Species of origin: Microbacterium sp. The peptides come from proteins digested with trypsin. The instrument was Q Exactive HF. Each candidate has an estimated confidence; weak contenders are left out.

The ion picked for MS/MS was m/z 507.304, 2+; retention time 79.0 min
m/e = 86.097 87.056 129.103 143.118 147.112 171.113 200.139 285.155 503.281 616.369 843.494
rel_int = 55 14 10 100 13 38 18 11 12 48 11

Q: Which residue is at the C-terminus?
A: Lysine, symbol K.

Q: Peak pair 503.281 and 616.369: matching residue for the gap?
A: The two peaks differ by 113.088; this matches leucine or isoleucine (L/I), residue mass 113.084.

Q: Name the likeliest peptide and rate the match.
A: GLNILADAVK
Estimated probability: 99%

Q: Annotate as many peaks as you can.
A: 147.112 is y1 +K, 503.281 is y5, 616.369 is y6 +L, 843.494 is y8 +NI, 171.113 is b2 +GL, 285.155 is b3 +N, 129.103 is y1-H2O, 143.118 is a2, 86.097 is imm. L/I, 87.056 is imm. N

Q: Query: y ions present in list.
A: y1, y5, y6 and y8.